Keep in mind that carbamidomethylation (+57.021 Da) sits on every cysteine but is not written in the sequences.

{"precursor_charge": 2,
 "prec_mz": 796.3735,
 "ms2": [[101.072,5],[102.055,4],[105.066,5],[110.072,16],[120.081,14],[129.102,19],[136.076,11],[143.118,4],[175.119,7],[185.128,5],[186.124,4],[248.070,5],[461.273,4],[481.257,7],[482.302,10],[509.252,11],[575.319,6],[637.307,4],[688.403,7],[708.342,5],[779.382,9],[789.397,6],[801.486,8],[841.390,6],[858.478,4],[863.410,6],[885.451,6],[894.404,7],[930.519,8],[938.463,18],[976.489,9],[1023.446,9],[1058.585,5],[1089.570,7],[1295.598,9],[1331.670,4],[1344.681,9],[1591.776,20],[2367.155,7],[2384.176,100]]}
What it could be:
1. SCDGNQELLNYLR(+10.01) (0.99)
Mods: a heavy SILAC label on R13; Molecular formula: C59[13C]6H104N16[15N]4O24S; Share of listed intensity explained: 19%; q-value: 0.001; From protein: Tyrosine-protein kinase BAZ1B (BAZ1B, A0A8V1AMK9); Position in protein: 1043-1055; Protein's organism: Gallus gallus
Ions assigned: 136.076 immonium Y, 1344.681 y(11), 930.519 y(7), 801.486 y(6), 688.403 y(5), 575.319 y(4), 1058.585 y(8), 185.128 y(1), 101.072 immonium Q, 248.070 b(2), 102.055 immonium E, 461.273 y(3)

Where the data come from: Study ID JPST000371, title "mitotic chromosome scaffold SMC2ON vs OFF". Sample source (organism): Gallus gallus. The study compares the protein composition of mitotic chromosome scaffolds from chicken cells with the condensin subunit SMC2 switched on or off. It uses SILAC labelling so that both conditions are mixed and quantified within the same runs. The sample: material: mitotic chromosome scaffold; silac mix: SMC2 on versus SMC2 off. Digestion of the proteins employed trypsin. The peptides were measured on LTQ Orbitrap Velos.